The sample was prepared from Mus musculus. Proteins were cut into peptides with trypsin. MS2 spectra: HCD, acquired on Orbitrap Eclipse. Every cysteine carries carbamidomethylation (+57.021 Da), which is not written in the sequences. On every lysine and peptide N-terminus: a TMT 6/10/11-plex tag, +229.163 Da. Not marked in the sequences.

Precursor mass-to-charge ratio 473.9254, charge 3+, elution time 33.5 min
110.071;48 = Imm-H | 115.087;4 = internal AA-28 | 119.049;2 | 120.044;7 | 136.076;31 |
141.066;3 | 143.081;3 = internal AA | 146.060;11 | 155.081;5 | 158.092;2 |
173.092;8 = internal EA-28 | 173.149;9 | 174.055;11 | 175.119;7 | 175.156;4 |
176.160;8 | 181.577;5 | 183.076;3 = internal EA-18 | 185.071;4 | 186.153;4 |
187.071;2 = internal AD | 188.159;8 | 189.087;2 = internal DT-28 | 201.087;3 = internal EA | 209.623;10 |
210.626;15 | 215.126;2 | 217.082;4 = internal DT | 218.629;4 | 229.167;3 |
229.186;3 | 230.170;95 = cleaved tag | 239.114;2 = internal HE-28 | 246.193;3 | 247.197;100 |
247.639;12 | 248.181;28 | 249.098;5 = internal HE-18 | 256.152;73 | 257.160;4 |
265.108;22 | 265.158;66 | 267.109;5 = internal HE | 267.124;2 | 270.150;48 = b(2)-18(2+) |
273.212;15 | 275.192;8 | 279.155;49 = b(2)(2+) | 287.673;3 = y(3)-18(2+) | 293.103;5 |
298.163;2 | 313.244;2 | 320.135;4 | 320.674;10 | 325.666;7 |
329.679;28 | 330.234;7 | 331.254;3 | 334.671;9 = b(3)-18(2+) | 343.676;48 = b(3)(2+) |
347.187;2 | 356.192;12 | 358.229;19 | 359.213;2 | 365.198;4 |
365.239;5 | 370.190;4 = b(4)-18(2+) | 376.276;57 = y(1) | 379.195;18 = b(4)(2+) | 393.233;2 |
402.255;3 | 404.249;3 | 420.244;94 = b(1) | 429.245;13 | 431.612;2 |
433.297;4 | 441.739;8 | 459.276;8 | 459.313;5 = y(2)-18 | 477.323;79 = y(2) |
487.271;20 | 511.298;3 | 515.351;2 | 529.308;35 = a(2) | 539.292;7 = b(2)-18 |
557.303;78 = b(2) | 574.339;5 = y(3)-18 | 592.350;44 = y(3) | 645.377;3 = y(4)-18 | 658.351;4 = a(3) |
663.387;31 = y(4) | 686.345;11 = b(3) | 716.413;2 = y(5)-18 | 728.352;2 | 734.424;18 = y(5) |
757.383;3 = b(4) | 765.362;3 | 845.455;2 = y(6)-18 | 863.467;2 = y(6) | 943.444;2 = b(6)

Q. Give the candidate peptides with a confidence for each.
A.
1. W[+3.9949]HEAADTK 0.90

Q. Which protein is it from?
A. Dihydropyrimidinase-related protein 1 (Crmp1, P97427), residues 123 to 130.